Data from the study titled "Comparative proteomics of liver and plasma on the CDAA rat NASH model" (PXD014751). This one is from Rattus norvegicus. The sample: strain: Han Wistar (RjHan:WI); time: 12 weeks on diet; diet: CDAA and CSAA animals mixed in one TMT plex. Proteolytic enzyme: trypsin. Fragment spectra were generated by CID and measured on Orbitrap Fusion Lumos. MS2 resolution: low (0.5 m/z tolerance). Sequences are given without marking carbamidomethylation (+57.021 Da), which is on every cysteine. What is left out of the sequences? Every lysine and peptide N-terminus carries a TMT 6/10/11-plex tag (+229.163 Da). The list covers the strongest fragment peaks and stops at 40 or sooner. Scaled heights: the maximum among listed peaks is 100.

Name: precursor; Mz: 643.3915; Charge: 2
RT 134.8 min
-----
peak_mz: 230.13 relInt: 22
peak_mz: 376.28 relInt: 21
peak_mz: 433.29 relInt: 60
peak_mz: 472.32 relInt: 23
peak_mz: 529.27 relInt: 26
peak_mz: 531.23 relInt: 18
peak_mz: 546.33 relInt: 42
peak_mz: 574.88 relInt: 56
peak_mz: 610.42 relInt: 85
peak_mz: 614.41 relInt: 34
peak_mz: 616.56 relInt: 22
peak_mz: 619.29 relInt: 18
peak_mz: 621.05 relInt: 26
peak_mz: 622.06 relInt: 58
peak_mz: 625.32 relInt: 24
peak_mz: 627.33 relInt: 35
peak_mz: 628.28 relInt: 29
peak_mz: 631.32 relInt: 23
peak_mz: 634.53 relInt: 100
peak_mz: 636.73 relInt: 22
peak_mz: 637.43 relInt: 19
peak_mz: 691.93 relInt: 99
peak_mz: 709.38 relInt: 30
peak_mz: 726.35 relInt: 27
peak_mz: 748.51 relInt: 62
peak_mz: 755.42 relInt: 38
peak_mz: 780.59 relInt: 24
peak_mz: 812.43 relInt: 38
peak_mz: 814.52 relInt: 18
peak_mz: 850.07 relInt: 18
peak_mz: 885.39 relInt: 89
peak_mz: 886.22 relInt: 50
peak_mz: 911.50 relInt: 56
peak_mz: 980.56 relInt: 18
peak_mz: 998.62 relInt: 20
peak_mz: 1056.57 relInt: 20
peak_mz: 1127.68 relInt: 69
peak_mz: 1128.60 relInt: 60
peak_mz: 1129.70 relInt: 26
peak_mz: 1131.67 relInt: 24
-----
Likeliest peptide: GGQGLLGVSIR, probability 99%
Modifications: only the fixed ones
Calculated monoisotopic mass: 1284.7717 Da
Precursor mass error: -2.5 ppm
Bonds covered: 6 of 10
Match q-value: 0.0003
Organism: Rattus norvegicus
Observed mass: 1284.768 Da
Specificity: one end was not made by the enzyme
Stretches of unproven order: G1-Q3, I10-R11
Fragment assignments:
-----
peak_mz: 230.13 relInt: 22 annotation: ?
peak_mz: 376.28 relInt: 21 annotation: ?
peak_mz: 433.29 relInt: 60 annotation: ?
peak_mz: 472.32 relInt: 23 annotation: b3
peak_mz: 529.27 relInt: 26 annotation: b4
peak_mz: 531.23 relInt: 18 annotation: y5
peak_mz: 546.33 relInt: 42 annotation: ?
peak_mz: 574.88 relInt: 56 annotation: ?
peak_mz: 610.42 relInt: 85 annotation: ?
peak_mz: 614.41 relInt: 34 annotation: ?
peak_mz: 616.56 relInt: 22 annotation: ?
peak_mz: 619.29 relInt: 18 annotation: ?
peak_mz: 621.05 relInt: 26 annotation: ?
peak_mz: 622.06 relInt: 58 annotation: ?
peak_mz: 625.32 relInt: 24 annotation: b5-NH3
peak_mz: 627.33 relInt: 35 annotation: ?
peak_mz: 628.28 relInt: 29 annotation: ?
peak_mz: 631.32 relInt: 23 annotation: ?
peak_mz: 634.53 relInt: 100 annotation: prec-H2O²⁺
peak_mz: 636.73 relInt: 22 annotation: ?
peak_mz: 637.43 relInt: 19 annotation: ?
peak_mz: 691.93 relInt: 99 annotation: ?
peak_mz: 709.38 relInt: 30 annotation: ?
peak_mz: 726.35 relInt: 27 annotation: ?
peak_mz: 748.51 relInt: 62 annotation: ?
peak_mz: 755.42 relInt: 38 annotation: b6
peak_mz: 780.59 relInt: 24 annotation: ?
peak_mz: 812.43 relInt: 38 annotation: b7
peak_mz: 814.52 relInt: 18 annotation: y8
peak_mz: 850.07 relInt: 18 annotation: ?
peak_mz: 885.39 relInt: 89 annotation: ?
peak_mz: 886.22 relInt: 50 annotation: ?
peak_mz: 911.50 relInt: 56 annotation: b8
peak_mz: 980.56 relInt: 18 annotation: b9-H2O
peak_mz: 998.62 relInt: 20 annotation: b9
peak_mz: 1056.57 relInt: 20 annotation: ?
peak_mz: 1127.68 relInt: 69 annotation: ?
peak_mz: 1128.60 relInt: 60 annotation: ?
peak_mz: 1129.70 relInt: 26 annotation: ?
peak_mz: 1131.67 relInt: 24 annotation: ?
-----